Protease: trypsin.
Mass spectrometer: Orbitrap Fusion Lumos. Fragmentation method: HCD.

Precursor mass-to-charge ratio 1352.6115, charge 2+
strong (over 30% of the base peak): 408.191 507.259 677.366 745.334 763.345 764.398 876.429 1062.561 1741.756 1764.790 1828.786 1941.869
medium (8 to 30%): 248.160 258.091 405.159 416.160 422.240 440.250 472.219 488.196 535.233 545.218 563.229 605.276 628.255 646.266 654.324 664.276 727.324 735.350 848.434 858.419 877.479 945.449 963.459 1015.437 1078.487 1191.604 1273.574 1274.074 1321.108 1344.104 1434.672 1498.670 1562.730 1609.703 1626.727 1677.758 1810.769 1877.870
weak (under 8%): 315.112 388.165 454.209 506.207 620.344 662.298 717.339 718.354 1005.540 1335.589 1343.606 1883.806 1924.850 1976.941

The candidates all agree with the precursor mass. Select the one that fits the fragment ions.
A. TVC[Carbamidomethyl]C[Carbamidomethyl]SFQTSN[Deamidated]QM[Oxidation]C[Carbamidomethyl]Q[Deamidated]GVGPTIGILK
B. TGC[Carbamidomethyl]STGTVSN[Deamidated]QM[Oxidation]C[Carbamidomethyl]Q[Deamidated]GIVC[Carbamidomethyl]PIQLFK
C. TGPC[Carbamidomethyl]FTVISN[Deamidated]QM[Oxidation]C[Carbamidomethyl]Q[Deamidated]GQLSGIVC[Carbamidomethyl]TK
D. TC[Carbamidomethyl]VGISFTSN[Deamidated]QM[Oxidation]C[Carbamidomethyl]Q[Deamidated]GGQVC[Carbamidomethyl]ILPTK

Final answer: C, TGPC[Carbamidomethyl]FTVISN[Deamidated]QM[Oxidation]C[Carbamidomethyl]Q[Deamidated]GQLSGIVC[Carbamidomethyl]TK. Count the b and y ions that match: 0 for A, 1 for B, 23 for C and 1 for D.

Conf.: firm
Fragment annotation:
| m/z | ion |
|---|---|
| 248.160 | y2 |
| 258.091 | int. PC[Carbamidomethyl] |
| 315.112 | int. GPC[Carbamidomethyl] |
| 388.165 | a4 |
| 405.159 | int. PC[Carbamidomethyl]F |
| 408.191 | y3 |
| 416.160 | b4 |
| 506.207 | int. PC[Carbamidomethyl]FT |
| 507.259 | y4 |
| 535.233 | a5 |
| 545.218 | b5-H2O |
| 563.229 | b5 |
| 605.276 | int. PC[Carbamidomethyl]FTV |
| 620.344 | y5 |
| 646.266 | b6-H2O |
| 664.276 | b6 |
| 677.366 | y6 |
| 718.354 | int. PC[Carbamidomethyl]FTVI |
| 735.350 | a7 |
| 745.334 | b7-H2O |
| 763.345 | b7 |
| 764.398 | y7 |
| 848.434 | a8 |
| 858.419 | b8-H2O |
| 876.429 | b8 |
| 877.479 | y8 |
| 945.449 | b9-H2O |
| 963.459 | b9 |
| 1005.540 | y9 |
| 1062.561 | y10 |
| 1078.487 | b10 |
| 1191.604 | y11 |
| 1273.574 | y22 2+ |
| 1274.074 | y22 2+ isotope |
| 1343.606 | prec-H2O 2+ |
| 1344.104 | prec-NH3 2+ |
| 1434.672 | y13-CH4SO |
| 1498.670 | y13 |
| 1562.730 | y14-CH4SO |
| 1609.703 | y14-NH3 |
| 1626.727 | y14 |
| 1677.758 | y15-CH4SO |
| 1741.756 | y15 |
| 1764.790 | y16-CH4SO |
| 1810.769 | y16-H2O |
| 1828.786 | y16 |
| 1877.870 | y17-CH4SO |
| 1924.850 | y17-NH3 |
| 1941.869 | y17 |
| 1976.941 | y18-CH4SO |